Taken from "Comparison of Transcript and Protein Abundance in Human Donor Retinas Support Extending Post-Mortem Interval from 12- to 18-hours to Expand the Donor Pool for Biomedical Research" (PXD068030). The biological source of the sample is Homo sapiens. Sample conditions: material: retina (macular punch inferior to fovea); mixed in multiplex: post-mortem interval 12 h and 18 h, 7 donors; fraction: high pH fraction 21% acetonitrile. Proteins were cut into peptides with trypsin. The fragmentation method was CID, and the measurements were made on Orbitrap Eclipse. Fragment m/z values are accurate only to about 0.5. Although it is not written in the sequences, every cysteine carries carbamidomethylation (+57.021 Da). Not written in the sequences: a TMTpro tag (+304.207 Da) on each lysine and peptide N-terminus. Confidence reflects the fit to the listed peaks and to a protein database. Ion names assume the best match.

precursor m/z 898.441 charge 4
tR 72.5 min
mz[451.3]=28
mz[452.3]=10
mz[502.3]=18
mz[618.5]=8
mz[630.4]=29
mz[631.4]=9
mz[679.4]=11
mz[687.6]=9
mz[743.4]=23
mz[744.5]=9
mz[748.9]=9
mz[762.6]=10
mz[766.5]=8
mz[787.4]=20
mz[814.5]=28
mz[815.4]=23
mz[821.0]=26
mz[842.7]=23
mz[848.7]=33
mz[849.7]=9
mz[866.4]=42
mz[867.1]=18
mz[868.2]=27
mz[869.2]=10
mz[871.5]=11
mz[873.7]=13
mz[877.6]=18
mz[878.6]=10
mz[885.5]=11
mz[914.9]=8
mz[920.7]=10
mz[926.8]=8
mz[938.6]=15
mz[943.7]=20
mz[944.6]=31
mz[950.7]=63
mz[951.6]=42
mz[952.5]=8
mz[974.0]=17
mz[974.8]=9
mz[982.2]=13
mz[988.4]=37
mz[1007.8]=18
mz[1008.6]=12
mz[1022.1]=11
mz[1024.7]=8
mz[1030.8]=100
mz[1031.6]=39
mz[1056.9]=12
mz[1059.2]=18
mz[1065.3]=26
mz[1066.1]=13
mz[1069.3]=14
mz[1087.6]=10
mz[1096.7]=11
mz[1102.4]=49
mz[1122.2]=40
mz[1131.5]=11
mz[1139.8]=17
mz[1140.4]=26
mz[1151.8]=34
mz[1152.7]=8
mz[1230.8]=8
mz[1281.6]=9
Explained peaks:
- 502.3: y(4)
- 630.4: y(5)
- 631.4: y(5) isotope
- 743.4: y(6)
- 744.5: y(6) isotope
- 766.5: y(15)^2+
- 814.5: y(7)
- 868.2: b(13)^2+
- 943.7: y(8)
- 974.0: b(15)^2+
- 1030.8: b(16)^2+ or y(9)
- 1059.2: b(17)^2+
- 1087.6: b(18)^2+
- 1131.5: y(10)
- 1151.8: b(19)^2+
- 1230.8: b(21)^2+
Potential peptides:
#1 AVLASM[Oxidation]DNENMHTPDIGGQGTTSEAIQDVIR (0.50)
#2 AVLASMDNENM[Oxidation]HTPDIGGQGTTSEAIQDVIR (0.45)
These differ only in where the modification sits.
Organism: Homo sapiens | Measured neutral mass: 3589.735 Da